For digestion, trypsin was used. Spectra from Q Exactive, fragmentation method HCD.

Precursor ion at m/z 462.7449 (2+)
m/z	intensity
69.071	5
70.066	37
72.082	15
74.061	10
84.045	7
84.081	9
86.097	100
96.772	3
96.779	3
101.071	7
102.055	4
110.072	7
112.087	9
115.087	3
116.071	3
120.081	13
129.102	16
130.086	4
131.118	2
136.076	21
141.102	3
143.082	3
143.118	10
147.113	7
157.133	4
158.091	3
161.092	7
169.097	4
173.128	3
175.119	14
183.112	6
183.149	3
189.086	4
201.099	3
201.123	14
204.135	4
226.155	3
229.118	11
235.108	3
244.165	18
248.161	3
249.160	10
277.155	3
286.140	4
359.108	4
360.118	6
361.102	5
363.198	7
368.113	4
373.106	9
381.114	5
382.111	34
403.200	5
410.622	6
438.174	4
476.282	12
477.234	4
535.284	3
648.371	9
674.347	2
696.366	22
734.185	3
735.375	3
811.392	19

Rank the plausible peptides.
IDGYLSTR
How sure: confident, 99%
Other possibilities: none

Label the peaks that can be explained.
86.097  imm(L/I)
696.366  y6
136.076  imm(Y)
811.392  y7
175.119  y1
201.123  a2
476.282  y4
229.118  b2
74.061  imm(T)
112.087  imm(R-17)
363.198  y3
286.140  b3
158.091  y1-17

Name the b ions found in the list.
b2 and b3.

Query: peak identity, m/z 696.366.
The ion y6 accounts for m/z 696.366: the last 6 residues (GYLSTR), charge 1+.

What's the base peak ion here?
The signal at m/z 86.097 corresponds to imm(L/I), namely the immonium ion of leucine or isoleucine.

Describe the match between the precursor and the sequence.
Calculated m/z: 462.7429; error: +4.3 ppm.